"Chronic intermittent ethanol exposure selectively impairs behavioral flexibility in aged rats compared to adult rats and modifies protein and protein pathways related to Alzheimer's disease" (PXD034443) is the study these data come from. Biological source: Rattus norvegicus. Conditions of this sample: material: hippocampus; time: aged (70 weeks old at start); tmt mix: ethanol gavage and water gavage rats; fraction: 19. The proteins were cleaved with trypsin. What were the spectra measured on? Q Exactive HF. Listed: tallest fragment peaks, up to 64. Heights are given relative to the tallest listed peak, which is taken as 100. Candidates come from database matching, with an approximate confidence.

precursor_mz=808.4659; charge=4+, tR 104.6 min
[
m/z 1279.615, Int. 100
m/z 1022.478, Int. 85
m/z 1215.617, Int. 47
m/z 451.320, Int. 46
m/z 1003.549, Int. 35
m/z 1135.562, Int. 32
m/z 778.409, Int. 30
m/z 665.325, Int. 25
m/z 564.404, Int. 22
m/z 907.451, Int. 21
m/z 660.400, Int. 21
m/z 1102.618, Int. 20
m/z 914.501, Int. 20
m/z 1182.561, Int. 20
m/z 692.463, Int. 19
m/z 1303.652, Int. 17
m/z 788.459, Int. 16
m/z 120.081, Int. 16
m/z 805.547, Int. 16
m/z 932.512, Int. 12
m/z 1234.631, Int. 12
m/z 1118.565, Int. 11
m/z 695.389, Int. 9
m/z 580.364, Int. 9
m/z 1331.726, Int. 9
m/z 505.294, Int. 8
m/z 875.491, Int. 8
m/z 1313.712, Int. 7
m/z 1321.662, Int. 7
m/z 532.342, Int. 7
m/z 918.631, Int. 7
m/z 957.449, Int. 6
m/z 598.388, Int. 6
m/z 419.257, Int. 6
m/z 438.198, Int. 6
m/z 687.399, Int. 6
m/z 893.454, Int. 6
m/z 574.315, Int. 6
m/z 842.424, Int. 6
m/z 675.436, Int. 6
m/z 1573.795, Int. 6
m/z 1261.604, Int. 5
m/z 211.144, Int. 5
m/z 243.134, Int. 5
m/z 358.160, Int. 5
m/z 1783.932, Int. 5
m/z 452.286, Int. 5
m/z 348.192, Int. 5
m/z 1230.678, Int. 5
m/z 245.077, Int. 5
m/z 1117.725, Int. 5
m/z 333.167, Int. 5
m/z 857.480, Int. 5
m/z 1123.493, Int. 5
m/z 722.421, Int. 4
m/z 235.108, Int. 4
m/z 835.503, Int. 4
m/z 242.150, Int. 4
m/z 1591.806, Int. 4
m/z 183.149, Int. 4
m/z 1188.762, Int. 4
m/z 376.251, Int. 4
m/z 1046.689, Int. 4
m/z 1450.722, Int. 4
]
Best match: [TMTpro]-NLQQSGAVQTMEPLIQAAQLLQLK[TMTpro]
Estimated probability: 99%
Mass error: -0.3 ppm
Intensity explained: 36%
Backbone bonds with an ion: 19 of 23
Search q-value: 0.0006
Source protein: Unconventional myosin-Vb (Myo5b, P70569)
Residues: 1725-1748
Taxon: Rattus norvegicus
Observed mass: 3229.834 Da
Order taken from the database: M11-E12, P13-Q16
Peak identities: 419.26 -> b1, 451.32 -> y1, 452.29 -> int PLIQ, 532.34 -> b2, 564.40 -> y2, 660.40 -> b3, 675.44 -> y3-NH3, 692.46 -> y3, 788.46 -> b4, 805.55 -> y4, 857.48 -> b5-H2O, 875.49 -> b5, 914.50 -> b6-H2O, 918.63 -> y5, 932.51 -> b6, 1003.55 -> b7, 1046.69 -> y6, 1102.62 -> b8, 1117.73 -> y7, 1188.76 -> y8, 1230.68 -> b9, 1313.71 -> b10-H2O, 1331.73 -> b10, 1573.80 -> b12-H2O, 1591.81 -> b12, 1783.93 -> b14-H2O
Likely co-fragmented peptide: [TMTpro]-AEC[Carbamidomethyl]LEDLVSFIIEEPPQDM[Oxidation]DEK[TMTpro] (4+), giving 505.29 -> b2, 580.36 -> y2, 665.33 -> b3, 695.39 -> y3, 778.41 -> b4, 842.42 -> y4, 907.45 -> b5, 957.45 -> y5, 1022.48 -> b6, 1135.56 -> b7, 1182.56 -> y7, 1234.63 -> b8, 1279.62 -> y8, 1321.66 -> b9